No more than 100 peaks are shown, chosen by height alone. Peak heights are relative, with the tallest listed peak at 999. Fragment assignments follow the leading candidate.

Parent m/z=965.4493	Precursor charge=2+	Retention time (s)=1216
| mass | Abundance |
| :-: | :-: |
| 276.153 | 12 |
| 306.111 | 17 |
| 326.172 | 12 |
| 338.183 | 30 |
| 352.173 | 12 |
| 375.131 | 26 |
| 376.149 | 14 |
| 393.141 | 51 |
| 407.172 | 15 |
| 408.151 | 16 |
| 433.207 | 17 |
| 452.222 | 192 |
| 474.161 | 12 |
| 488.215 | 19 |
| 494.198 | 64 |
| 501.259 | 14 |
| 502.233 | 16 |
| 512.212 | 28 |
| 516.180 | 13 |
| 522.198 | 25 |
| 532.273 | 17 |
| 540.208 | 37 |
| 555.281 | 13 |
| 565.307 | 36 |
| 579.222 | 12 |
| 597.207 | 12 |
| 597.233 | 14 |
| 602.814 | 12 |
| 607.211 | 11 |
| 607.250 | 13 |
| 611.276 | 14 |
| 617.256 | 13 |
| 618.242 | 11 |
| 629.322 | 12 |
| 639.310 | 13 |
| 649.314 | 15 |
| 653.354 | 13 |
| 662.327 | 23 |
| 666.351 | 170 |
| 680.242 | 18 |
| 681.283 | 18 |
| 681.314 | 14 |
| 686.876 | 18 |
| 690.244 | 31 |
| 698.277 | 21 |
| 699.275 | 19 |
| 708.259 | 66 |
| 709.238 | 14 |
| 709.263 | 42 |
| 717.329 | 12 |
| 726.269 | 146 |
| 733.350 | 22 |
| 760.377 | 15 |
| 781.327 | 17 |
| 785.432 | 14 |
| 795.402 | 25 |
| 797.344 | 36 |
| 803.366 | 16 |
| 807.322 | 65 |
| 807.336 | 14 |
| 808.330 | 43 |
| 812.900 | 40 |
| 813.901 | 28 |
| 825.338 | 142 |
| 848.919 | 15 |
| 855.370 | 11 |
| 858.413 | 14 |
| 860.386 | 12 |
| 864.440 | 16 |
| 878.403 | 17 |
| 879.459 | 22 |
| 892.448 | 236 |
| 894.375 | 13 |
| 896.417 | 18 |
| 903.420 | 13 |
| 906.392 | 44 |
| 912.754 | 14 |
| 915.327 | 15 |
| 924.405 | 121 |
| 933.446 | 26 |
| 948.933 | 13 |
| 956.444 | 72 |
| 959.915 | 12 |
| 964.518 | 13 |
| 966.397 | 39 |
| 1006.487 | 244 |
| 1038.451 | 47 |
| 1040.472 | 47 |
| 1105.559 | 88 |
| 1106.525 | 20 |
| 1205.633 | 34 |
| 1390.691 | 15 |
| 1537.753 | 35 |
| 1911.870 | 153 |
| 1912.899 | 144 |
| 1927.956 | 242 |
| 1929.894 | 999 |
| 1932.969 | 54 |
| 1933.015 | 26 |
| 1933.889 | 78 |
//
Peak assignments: b2 at 306.111, y2 at 338.183, b3-H2O at 375.131, b3 at 393.141, internal FGEV at 433.207, y3 at 452.222, a4 at 512.212, b4-H2O at 522.198, b4 at 540.208, y4 at 565.307, b5-H2O at 579.222, b5 at 597.233, y10++ at 602.814, y5 at 666.351, a6 at 698.277, a6 isotope at 699.275, b6-H2O at 708.259, b6-H2O isotope at 709.263, b6 at 726.269, y13-H2O++ at 760.377, y6 at 795.402, a7 at 797.344, b7-H2O at 807.336, y14++ at 812.900, b7 at 825.338, y7 at 892.448, a8 at 896.417, b8-H2O at 906.392, b8 at 924.405, precursor-H2O++ at 956.444, y8 at 1006.487, b9 at 1038.451, y9 at 1105.559, y12 at 1390.691, y13 at 1537.753, precursor at 1929.894
Top candidate: SW[Dioxidation]SFGEVVNPETINYR 0.90
Modifications: dioxidation on W2 | Molecular formula: C86H124N22O29 | Calculated monoisotopic mass: 1928.8905 Da | Mass error: -3.3 ppm | Share of listed intensity explained: 64% | Backbone bonds with an ion: 13 of 15 | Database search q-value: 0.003 | From protein: DNA-directed RNA polymerase subunit beta' (rpoC, B2UQY1) | Protein positions: 35-50 | Measured neutral mass: 1928.884 Da | Stretches of unproven order: S1-W2, Y15-R16

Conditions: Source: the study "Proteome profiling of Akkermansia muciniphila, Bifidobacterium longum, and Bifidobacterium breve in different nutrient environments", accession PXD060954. Species of origin: Akkermansia muciniphila ATCC BAA-835. Enzyme used for proteolysis: trypsin. These spectra were measured on timsTOF Pro.